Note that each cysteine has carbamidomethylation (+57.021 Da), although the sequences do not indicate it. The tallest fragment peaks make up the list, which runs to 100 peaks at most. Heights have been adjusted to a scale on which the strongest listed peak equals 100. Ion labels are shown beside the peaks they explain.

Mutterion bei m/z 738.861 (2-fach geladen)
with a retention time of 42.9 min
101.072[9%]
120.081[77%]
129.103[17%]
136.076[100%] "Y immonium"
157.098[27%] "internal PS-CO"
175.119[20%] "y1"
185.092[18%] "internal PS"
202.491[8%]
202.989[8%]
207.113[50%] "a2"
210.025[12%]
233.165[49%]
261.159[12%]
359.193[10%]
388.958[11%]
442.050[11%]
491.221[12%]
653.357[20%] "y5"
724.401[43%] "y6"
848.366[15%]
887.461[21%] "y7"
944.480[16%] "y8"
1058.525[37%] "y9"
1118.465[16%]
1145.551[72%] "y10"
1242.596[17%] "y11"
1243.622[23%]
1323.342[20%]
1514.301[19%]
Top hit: AYPSNGYATYTIR, probability 0.99
Explained intensity: 57%; Bonds covered: 8 of 12; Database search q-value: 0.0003; Measured neutral mass: 1475.707 Da; Order taken from the database: A1-Y2, T9-I12

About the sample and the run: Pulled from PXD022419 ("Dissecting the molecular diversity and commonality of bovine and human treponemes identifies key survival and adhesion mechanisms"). Conditions of this sample: material: cell pellet. The proteins had been digested by trypsin. Recorded on Q Exactive.